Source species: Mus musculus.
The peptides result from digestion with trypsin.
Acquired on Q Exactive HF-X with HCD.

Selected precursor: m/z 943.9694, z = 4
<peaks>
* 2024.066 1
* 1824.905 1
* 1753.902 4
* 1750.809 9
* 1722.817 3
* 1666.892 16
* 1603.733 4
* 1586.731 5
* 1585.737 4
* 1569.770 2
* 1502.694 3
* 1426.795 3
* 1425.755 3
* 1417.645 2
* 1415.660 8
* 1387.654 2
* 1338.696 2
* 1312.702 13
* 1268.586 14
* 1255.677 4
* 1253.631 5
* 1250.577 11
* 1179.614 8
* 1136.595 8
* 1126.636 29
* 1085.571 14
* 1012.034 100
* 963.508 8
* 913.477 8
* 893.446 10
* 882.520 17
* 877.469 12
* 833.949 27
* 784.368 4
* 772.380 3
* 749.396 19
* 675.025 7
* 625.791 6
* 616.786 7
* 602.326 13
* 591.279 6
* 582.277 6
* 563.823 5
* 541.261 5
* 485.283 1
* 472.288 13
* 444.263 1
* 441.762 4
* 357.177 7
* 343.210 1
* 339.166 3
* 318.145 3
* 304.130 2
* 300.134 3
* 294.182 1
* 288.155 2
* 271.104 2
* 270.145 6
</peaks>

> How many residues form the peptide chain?
The peptide has 37 residues.

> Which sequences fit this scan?
RVSTSAFGSSNSSFSTFPTASPGSLGEPFPANKPSLR (almost certain, 99%)

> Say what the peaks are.
472.29  y4
882.52  y8
441.76  y8 2+
1126.64  y10
563.82  y10 2+
1255.68  y11
1312.70  y12
1666.89  y16
833.95  y16 2+
877.47  y17 2+
963.51  y19 2+
1012.03  y20 2+
675.03  y20 3+
1085.57  y21 2+
1179.61  y23 2+
343.21  b3
444.26  b4
602.33  b6
749.40  b7
893.45  b9
591.28  b12 2+
1268.59  b13
1415.66  b14
1502.69  b15
1603.73  b16
1750.81  b17
582.28  b12-H2O 2+
1250.58  b13-H2O
625.79  b13-H2O 2+
1585.74  b16-H2O
1387.65  a14
1722.82  a17
270.15  internal PTA
288.16  internal VST
357.18  internal PTAS
541.26  internal PGSLGE
1586.73  b16-H2O isotope

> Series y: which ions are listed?
y4, y8, y10, y11, y12, y16, y17, y19, y20, y21 and y23.